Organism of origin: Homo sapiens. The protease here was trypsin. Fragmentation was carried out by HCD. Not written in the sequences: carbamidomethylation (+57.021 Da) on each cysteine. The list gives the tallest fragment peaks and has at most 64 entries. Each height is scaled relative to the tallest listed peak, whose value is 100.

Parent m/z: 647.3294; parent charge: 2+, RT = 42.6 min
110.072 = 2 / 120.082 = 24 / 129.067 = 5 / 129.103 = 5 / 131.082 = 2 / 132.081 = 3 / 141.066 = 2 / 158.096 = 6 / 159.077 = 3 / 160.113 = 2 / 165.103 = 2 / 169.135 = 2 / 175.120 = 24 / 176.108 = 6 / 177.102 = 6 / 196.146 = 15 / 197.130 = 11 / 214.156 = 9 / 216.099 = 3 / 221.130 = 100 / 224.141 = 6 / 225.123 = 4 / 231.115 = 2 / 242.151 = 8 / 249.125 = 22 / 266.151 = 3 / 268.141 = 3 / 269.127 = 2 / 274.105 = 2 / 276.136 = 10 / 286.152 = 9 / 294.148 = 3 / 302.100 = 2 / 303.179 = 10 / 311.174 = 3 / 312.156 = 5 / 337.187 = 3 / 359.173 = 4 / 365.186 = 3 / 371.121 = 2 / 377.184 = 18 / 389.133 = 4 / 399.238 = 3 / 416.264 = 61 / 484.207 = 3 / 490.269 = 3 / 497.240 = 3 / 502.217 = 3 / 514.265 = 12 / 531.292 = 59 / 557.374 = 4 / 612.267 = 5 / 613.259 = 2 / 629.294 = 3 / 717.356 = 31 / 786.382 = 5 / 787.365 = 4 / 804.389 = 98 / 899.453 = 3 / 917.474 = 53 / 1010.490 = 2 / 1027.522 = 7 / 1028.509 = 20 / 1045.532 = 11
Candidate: TFQLSADDIQR
Confidence: 99%
PTMs: none
Formula: C55H88N16O20
Calculated mass: 1292.6361 Da
Explained intensity: 83%
Protein's organism: Homo sapiens
Measured neutral mass: 1292.644 Da
Assigned peaks: 175.120 y1, 303.179 y2, 416.264 y3, 531.292 y4, 717.356 y6, 804.389 y7, 917.474 y8, 1045.532 y9, 249.125 b2, 377.184 b3, 490.269 b4, 286.152 y2-NH3, 399.238 y3-NH3, 514.265 y4-NH3, 629.294 y5-NH3, 786.382 y7-H2O, 787.365 y7-NH3, 1027.522 y9-H2O, 1028.509 y9-NH3, 231.115 b2-H2O, 359.173 b3-H2O, 221.130 a2, 131.082 internal SA-CO, 141.066 internal SA-H2O, 159.077 internal SA, 214.156 internal QL-CO, 242.151 internal QL, 274.105 internal SAD, 276.136 internal FQ, 302.100 internal ADD, 389.133 internal SADD, 120.082 immonium F